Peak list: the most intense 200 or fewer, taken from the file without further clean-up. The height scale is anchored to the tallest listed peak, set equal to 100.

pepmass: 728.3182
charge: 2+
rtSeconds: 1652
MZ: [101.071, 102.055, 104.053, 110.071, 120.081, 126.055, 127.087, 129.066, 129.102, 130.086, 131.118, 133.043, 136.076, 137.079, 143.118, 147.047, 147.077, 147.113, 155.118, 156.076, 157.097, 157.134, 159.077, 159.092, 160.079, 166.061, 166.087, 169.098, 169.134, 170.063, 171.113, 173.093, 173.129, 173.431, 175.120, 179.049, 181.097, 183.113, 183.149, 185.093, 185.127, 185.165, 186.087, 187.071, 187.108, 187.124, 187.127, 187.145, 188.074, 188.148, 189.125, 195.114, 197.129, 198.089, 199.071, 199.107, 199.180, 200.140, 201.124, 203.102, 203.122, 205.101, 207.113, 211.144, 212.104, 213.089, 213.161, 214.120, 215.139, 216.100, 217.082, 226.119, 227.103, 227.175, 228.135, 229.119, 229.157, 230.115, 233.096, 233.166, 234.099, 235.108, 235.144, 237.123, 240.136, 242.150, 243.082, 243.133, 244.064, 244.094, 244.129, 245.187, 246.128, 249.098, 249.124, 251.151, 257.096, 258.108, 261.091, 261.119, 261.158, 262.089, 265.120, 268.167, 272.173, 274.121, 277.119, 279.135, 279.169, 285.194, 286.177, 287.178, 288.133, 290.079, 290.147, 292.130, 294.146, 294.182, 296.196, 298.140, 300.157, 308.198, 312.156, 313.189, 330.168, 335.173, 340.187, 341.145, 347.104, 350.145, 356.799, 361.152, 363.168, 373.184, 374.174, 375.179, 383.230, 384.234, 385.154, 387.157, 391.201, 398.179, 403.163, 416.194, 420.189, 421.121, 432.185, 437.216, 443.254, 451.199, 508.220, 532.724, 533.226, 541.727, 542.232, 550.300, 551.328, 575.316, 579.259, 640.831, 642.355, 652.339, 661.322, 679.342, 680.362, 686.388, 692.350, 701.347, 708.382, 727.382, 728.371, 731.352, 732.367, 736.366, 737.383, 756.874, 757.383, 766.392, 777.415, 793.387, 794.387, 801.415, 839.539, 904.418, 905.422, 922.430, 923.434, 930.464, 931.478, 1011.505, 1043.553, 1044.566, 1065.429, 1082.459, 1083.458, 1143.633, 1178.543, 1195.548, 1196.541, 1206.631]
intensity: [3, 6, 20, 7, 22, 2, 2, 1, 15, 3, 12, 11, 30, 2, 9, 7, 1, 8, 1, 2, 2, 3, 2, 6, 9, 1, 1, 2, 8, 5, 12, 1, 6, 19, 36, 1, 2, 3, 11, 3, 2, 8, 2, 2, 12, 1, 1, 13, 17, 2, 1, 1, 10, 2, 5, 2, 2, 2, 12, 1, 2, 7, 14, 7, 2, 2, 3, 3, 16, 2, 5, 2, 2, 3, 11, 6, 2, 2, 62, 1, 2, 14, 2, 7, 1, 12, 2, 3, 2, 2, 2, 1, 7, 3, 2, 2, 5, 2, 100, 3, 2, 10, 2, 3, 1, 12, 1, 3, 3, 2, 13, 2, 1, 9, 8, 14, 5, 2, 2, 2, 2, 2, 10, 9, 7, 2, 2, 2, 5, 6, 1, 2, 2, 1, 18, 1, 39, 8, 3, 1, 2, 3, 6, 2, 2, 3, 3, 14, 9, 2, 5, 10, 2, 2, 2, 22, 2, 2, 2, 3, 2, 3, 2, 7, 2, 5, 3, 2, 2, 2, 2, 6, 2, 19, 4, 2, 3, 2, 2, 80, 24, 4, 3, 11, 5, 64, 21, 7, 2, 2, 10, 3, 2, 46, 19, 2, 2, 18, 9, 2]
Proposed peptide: MELC[Carbamidomethyl]EGGELFDR, probability 50%; or MEIC[Carbamidomethyl]EGGELFDR, probability 50%
Measured neutral mass: 1454.622 Da
Fragment annotation, assuming the first:
- y1, 175.12
- y2, 290.15
- y3, 437.22
- y4, 550.30
- y5, 679.34
- y6, 736.37
- y7, 793.39
- y8, 922.43
- y9, 1082.46
- y10, 1195.55
- b2, 261.09
- b3, 374.17
- y3-17, 420.19
- y8-18, 904.42
- y9-17, 1065.43
- y9-18(2+), 532.72
- b2-18, 243.08
- a2, 233.10
- internal-EG-28, 159.08
- internal-EG, 187.07
- internal-EL-28, 215.14
- internal-LF-28, 233.17
- internal-EL, 243.13
- internal-EGG, 244.09
- internal-LC[Carbamidomethyl]-28, 246.13
- internal-LF, 261.16
- internal-LC[Carbamidomethyl], 274.12
- internal-C[Carbamidomethyl]E, 290.08
- internal-GEL, 300.16
- internal-C[Carbamidomethyl]EG, 347.10
- internal-ELC[Carbamidomethyl]-18, 385.15
- internal-ELC[Carbamidomethyl], 403.16
- imm. E, 102.06
- imm. M, 104.05
- imm. F, 120.08
- imm. C(cam), 133.04
- a2 iso1, 234.10
- b3 iso1, 375.18
- y9-18(2+) iso1, 533.23
- y7 iso1, 794.39
- y8-18 iso1, 905.42
- y8 iso1, 923.43
- y9 iso1, 1083.46
- y10 iso1, 1196.54

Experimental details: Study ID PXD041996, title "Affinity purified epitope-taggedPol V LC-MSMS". Origin (species): Arabidopsis thaliana. Experimental condition: strain: T87 cell line; material: cultured cells; genotype: stably expressing 3xFLAG-10xHis-NRPE1 and GFP; extract: anti-FLAG affinity purified Pol V complex; medium: JPL3 medium. Protein cleavage by trypsin. Mass spectrometer Q Exactive, fragmentation HCD.